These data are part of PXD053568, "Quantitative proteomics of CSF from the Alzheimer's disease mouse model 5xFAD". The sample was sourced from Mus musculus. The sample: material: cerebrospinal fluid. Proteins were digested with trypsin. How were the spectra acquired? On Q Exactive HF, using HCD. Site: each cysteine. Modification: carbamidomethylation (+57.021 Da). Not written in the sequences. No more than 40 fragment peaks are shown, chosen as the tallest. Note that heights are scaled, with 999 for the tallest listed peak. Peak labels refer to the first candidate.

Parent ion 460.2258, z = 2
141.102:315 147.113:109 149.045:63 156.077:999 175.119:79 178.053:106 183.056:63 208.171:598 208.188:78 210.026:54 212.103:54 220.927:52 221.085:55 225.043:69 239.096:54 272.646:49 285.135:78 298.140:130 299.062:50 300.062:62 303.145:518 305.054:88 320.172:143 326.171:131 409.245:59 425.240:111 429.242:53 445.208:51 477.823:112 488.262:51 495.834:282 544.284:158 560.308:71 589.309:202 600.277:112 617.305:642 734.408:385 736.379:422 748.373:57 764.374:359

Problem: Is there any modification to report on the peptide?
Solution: None.

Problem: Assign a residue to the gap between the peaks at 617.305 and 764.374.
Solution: The gap amounts to 147.069; the matching residue is phenylalanine (F) at residue mass 147.068.

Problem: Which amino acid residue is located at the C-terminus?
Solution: Histidine, H.

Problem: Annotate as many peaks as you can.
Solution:
* 156.077 = y(1)+
* 303.145 = y(2)+
* 600.277 = y(5)+
* 320.172 = b(2)+
* 488.262 = b(4)+
* 617.305 = b(5)+
* 764.374 = b(6)+
* 285.135 = y(2)-H2O+
* 589.309 = a(5)+
* 736.379 = a(6)+
* 298.140 = internal PAE
* 445.208 = internal PAEF

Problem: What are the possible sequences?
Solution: YRPAEFH
Posterior probability: 90%

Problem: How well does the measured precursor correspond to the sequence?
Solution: Compared with the calculated m/z (460.2247), the error amounts to +2.4 ppm.